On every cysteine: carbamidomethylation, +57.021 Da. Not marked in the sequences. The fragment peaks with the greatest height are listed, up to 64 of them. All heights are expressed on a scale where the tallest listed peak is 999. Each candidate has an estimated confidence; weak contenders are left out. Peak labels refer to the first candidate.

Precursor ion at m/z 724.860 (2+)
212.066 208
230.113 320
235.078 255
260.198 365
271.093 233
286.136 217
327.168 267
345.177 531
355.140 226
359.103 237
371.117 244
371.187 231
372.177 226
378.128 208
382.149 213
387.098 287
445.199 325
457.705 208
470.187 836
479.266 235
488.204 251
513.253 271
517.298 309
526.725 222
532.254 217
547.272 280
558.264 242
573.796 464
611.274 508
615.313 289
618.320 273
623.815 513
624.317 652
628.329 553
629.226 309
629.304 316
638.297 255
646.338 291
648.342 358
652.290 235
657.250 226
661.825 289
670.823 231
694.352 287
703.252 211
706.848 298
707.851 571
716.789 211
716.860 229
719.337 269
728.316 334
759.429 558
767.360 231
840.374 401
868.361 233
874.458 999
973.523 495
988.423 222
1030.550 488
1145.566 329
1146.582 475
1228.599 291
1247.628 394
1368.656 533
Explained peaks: y_2 +IK at 260.20 | y_4 +QE at 517.30 | y_5 +E at 646.34 | y_6 +L at 759.43 | y_7 +D at 874.46 | y_8 +V at 973.52 | y_9 +G at 1030.55 | y_10 +D at 1145.57 | y_11²⁺ +T at 623.82 | y_5-H2O at 628.33 | y_5-NH3 at 629.30 | y_11-H2O at 1228.60 | b_3-H2O at 286.14 | y_11²⁺ iso1 at 624.32
Top candidate: TTTDGVDLEQEIK (almost certain, 99%)
Mods: none
Molecular formula: C60H101N15O26
Calculated monoisotopic mass: 1447.7042 Da
Cleavages seen: 9 of 12
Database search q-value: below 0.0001
From protein: Probable NADH-ubiquinone oxidoreductase C3A11.07, mitochondrial (SPAC3A11.07, O14121)
Residues: 182-194
Protein's organism: Schizosaccharomyces pombe
Measured neutral mass: 1447.705 Da
Order taken from the database: Q10-E11, I12-K13

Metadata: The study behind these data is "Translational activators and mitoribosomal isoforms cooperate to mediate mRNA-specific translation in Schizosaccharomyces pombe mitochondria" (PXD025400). Material from Schizosaccharomyces pombe 927 was analysed. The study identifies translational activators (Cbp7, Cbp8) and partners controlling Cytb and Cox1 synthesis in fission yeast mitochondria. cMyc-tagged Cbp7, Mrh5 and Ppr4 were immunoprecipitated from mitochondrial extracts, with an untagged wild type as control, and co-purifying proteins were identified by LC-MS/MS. The sample: material: mitochondria; extract: anti-cMyc immunoprecipitate. Cleavage enzyme: trypsin. Instrument: timsTOF Pro.